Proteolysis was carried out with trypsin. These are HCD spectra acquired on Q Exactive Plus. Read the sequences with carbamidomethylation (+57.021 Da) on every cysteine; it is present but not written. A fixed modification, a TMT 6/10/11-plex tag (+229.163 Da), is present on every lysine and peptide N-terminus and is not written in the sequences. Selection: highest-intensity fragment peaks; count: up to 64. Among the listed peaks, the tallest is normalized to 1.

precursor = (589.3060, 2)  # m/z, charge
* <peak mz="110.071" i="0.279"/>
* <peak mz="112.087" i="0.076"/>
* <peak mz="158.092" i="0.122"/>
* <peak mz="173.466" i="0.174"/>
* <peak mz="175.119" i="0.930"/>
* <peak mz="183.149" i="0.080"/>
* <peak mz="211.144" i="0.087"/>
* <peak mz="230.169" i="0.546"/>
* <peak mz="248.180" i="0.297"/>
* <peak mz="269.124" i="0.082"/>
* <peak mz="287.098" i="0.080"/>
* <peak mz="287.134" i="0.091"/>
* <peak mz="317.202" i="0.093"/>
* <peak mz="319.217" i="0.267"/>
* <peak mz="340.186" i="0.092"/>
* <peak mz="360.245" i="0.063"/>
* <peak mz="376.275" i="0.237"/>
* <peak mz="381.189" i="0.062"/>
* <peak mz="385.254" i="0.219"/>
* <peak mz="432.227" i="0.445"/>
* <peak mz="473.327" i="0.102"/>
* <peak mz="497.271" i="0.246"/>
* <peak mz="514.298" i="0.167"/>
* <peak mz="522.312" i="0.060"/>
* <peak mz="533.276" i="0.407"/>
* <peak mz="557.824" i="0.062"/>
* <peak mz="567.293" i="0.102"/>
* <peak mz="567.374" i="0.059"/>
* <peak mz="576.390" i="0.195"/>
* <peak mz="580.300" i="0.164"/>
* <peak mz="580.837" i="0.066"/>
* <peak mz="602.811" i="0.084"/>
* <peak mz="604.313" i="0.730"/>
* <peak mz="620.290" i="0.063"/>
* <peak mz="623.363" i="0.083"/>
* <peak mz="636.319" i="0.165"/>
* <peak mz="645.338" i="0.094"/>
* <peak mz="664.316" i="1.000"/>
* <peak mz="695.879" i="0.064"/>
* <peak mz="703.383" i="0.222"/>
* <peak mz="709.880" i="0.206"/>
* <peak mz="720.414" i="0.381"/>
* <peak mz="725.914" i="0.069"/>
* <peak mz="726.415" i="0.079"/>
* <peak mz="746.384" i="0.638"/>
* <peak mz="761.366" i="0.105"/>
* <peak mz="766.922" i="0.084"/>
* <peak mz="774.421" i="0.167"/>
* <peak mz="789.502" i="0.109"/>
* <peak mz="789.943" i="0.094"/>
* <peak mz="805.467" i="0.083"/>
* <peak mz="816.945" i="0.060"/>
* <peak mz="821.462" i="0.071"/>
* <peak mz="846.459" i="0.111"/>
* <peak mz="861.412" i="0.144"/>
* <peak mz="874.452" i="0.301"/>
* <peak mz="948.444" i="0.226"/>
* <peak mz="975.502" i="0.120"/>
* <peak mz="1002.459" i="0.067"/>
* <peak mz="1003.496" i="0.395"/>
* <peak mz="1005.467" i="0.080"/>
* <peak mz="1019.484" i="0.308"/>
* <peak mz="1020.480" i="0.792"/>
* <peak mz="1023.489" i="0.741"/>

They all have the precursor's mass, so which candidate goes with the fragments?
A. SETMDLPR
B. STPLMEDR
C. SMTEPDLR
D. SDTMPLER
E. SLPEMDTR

The peptide is SDTMPLER (D).

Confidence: almost certain
Fragment assignments:
664.316 → b4
175.119 → y1
746.384 → y6
230.169 → intact tag
432.227 → b2
533.276 → b3
1003.496 → b7
874.452 → b6
497.271 → y4-NH3
514.298 → y4
636.319 → a4
580.300 → parent-H2O^2
861.412 → y7
158.092 → y1-NH3
975.502 → a7
846.459 → a6
761.366 → b5
645.338 → y5
317.202 → b1
340.186 → internal PLE
287.134 → y2-NH3
112.087 → imm R-NH3